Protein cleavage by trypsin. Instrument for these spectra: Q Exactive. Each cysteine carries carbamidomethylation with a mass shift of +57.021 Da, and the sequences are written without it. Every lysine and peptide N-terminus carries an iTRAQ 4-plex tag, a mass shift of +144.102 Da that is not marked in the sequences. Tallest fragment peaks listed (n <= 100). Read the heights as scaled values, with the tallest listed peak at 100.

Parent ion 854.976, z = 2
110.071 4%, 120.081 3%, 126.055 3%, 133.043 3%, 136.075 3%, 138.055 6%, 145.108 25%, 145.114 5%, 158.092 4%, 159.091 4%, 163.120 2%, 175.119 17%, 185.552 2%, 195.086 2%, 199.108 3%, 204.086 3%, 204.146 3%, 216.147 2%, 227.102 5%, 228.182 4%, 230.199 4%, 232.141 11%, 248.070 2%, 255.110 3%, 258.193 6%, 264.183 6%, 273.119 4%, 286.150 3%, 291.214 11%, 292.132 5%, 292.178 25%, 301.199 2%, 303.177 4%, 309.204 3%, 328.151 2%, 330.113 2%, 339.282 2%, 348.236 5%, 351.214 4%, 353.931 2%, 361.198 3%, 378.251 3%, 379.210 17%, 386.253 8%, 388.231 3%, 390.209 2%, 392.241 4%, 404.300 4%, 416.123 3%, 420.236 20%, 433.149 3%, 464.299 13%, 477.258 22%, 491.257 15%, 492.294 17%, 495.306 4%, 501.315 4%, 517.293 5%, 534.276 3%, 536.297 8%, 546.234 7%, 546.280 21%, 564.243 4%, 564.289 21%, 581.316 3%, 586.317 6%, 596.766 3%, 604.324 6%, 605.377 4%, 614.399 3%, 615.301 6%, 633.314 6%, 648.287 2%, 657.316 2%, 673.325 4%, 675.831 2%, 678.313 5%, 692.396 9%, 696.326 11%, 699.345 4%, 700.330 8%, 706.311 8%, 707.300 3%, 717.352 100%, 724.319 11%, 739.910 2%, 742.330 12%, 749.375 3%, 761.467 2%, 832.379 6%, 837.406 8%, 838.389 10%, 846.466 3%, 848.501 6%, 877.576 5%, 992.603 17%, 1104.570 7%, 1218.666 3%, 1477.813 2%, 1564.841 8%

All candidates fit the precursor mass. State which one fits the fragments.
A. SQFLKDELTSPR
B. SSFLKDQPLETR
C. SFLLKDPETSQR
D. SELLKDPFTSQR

Option: C; peptide: SFLLKDPETSQR. Ion types: b and y; matched: 3 for A, 3 for B, 14 for C and 6 for D.

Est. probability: 0.99
Assigned peaks: 120.081 = imm F, 145.108 = whole tag, 158.092 = y1-NH3, 175.119 = y1, 204.146 = a1, 232.141 = b1, 286.150 = y2-NH3, 303.177 = y2, 328.151 = internal PET, 351.214 = a2, 361.198 = b2-H2O, 379.210 = b2, 390.209 = y3, 464.299 = a3, 491.257 = y4, 492.294 = b3, 501.315 = internal LKD, 605.377 = b4, 614.399 = internal LLKD, 699.345 = y6-H2O, 700.330 = y6-NH3, 717.352 = y6, 832.379 = y7, 846.466 = parent-NH3++, 877.576 = b5, 992.603 = b6, 1104.570 = y8, 1477.813 = y11